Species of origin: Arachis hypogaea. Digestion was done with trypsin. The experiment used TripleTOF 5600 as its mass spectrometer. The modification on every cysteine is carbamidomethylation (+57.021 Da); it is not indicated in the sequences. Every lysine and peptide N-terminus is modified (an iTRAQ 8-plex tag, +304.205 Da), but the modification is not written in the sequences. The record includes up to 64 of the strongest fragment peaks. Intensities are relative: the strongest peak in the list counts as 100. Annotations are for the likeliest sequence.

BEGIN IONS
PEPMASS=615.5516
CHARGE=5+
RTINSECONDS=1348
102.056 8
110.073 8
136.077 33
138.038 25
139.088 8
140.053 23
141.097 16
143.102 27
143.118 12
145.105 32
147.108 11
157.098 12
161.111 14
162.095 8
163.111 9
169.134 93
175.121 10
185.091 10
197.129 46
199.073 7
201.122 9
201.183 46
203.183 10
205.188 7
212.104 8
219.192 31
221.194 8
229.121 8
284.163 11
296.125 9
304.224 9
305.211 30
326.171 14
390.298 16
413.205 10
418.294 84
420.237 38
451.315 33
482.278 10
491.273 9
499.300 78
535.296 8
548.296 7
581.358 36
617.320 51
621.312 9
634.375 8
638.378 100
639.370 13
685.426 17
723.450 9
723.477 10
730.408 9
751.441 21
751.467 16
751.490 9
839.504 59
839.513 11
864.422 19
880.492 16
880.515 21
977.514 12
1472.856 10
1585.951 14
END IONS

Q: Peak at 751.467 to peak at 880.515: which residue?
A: Gap 129.048: glutamate (E), residue mass 129.043.

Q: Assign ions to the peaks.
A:
y1 +K 451.315
y3 +PH 685.426
y5 +PG 839.504
y9 1472.856
y10 +L 1585.951
b1 +L 418.294
b2 +Y 581.358
b3 +G 638.378
b4 +I 751.467
b5 +E 880.515
a1 390.298
internal-EPV 326.171
internal-SGGK 634.375
imm. H 110.073
imm. Y 136.077
intact tag 305.211

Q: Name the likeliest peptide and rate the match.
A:
* LYGIEPVESPVLSGGKPGPHK [confident, 99%]